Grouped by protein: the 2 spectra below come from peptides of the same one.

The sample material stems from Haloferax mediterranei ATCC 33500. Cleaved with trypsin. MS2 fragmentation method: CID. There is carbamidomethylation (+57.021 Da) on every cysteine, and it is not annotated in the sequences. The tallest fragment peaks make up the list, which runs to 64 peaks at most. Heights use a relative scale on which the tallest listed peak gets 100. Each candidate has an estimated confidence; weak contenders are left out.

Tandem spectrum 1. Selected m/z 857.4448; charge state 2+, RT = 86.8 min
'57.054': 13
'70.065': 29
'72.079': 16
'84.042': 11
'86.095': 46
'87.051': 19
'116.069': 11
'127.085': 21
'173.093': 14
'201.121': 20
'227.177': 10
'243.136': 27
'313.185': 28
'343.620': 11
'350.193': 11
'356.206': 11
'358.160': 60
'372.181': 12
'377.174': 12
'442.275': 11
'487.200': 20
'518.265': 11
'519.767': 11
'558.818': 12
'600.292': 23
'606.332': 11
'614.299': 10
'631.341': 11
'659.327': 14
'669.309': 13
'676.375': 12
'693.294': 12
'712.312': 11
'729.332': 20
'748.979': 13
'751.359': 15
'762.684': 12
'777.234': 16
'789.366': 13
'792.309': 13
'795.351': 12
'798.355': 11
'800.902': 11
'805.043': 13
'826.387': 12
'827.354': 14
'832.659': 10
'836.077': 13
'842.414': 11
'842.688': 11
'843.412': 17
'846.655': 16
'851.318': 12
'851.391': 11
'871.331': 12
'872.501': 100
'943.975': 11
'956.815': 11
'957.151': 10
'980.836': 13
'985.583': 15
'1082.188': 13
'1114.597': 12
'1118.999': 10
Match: LEDLEEIPVAYGLPR
Certainty: probable, 90%
Also possible: none
Interpreted peaks: 872.50 y8, 358.16 b3, 86.10 immonium L/I, 70.07 immonium P, 243.14 b2, 600.29 b5, 729.33 b6, 487.20 int. EDLE, 72.08 immonium V, 985.58 y9, 676.38 y6, 442.28 y4, 842.41 b7, 800.90 y14^2

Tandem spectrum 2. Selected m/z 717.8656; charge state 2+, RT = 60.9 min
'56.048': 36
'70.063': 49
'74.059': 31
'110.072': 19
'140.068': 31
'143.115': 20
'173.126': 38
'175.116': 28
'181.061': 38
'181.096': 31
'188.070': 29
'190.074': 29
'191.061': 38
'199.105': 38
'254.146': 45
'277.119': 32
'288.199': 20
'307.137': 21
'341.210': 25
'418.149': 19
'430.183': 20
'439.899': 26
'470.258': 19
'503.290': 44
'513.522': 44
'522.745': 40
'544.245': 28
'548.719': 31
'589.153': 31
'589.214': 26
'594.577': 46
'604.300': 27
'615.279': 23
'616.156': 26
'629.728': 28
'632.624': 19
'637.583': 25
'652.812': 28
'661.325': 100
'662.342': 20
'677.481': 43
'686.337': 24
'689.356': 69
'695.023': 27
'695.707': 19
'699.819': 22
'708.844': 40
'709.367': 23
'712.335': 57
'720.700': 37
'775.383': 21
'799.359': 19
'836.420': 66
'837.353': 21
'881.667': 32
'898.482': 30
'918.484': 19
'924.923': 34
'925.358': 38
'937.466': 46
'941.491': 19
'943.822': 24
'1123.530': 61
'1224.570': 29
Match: LPTGETFADITNR
Certainty: confident, 99%
Also possible: none
Interpreted peaks: 661.33 y12^2, 689.36 y6, 836.42 y7, 1123.53 y10, 70.06 immonium P, 937.47 y8, 503.29 y4, 708.84 p-H2O^2, 74.06 immonium T, 1224.57 y11, 652.81 y12-NH3^2, 175.12 y1

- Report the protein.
  Uncharacterized protein (HFX_2086, I3R6B7).

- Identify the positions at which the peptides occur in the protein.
  LPTGETFADITNR (215-227), LEDLEEIPVAYGLPR (232-246).

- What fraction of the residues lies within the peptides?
  Together they cover 28 out of 732 residues (4%).